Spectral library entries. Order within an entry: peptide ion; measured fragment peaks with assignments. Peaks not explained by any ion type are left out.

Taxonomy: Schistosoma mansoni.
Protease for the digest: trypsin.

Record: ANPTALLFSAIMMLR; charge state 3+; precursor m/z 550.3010
120.081(999) = F immonium
158.092(136) = a2+
169.060(228) = b2-NH3+
175.119(505) = y1+
186.087(247) = b2+
252.133(326) = internal-PTA-H2O
254.148(50) = internal-SAI-H2O
270.144(336) = internal-PTA
271.175(205) = y2-NH3+
272.159(62) = internal-SAI
288.202(63) = y2+
366.175(55) = b4-H2O+
383.228(316) = internal-PTAL
402.218(51) = y3-NH3+
419.242(505) = y3+
437.215(69) = b5-H2O+
438.198(73) = b5-NH3+
455.224(54) = b5+
496.310(164) = internal-PTALL
533.260(83) = y4-NH3+
568.308(181) = b6+
663.367(858) = y5+
734.404(564) = y6+
821.438(922) = y7+
968.508(715) = y8+
1081.578(103) = y9+
P(correct): 99%

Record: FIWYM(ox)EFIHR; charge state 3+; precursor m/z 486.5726
110.071(287) = H immonium
120.081(999) = F immonium
136.076(240) = Y immonium
175.119(351) = y1+
233.164(256) = a2+
261.159(38) = b2+
295.151(44) = y2-NH3+
312.178(81) = y2+
425.261(40) = y3+
572.332(80) = y4+
701.368(65) = y5+
784.410(130) = y6-CH4SO+
947.470(128) = y7-CH4SO+
P(correct): 99%

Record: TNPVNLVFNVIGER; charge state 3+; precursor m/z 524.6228
120.081(999) = F immonium
169.133(205) = internal-PV-CO
175.119(601) = y1+
197.128(148) = internal-PV
200.139(74) = internal-NL-CO
214.118(98) = internal-VN
216.098(274) = b2+
228.134(97) = internal-NL
262.118(296) = internal-FN
311.171(636) = internal-NPV
327.202(102) = internal-VNL
344.157(167) = y3-NH3+
361.184(729) = y3+
424.255(329) = internal-PVNL
457.241(155) = y4-NH3+
474.266(989) = y4+
509.234(97) = b5-NH3+
526.262(126) = b5+
573.334(332) = y5+
622.324(125) = b6-NH3+
639.347(283) = b6+
670.346(65) = y6-NH3+
687.378(474) = y6+
817.414(171) = y7-NH3+
834.447(936) = y7+
933.521(116) = y8+
1160.635(108) = y10+
P(correct): 99%